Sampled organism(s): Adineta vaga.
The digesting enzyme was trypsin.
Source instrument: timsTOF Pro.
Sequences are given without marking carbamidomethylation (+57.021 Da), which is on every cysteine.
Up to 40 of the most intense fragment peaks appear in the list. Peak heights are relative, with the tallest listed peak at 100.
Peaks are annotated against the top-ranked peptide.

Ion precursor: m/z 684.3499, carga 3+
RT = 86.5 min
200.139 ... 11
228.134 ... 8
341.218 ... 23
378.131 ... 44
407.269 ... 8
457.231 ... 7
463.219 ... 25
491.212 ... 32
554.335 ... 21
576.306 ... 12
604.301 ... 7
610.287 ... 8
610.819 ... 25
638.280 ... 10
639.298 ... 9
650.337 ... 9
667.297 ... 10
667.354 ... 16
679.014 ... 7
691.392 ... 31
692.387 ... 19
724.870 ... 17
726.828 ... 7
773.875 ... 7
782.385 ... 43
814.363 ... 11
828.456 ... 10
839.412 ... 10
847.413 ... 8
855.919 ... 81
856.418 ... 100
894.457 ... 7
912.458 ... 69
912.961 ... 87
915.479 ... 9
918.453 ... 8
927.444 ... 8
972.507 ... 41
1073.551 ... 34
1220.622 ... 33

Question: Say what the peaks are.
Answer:
y3	407.269
y4	554.335
y5	691.392
y6	828.456
y7	915.479
y8	972.507
y9	1073.551
y10	1220.622
y10²⁺	610.819
y11²⁺	667.354
y12²⁺	724.870
y13²⁺	782.385
y14²⁺	855.919
y15²⁺	912.458
b2	228.134
b3	341.218
y13-NH3²⁺	773.875
y14-NH3²⁺	847.413
a2	200.139
int. FDD	378.131
int. LFDD	491.212
y14²⁺ 13C	856.418
y15²⁺ 13C	912.961

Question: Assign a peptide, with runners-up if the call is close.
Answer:
1. NLLFDDIFTGSHHFFLK	99%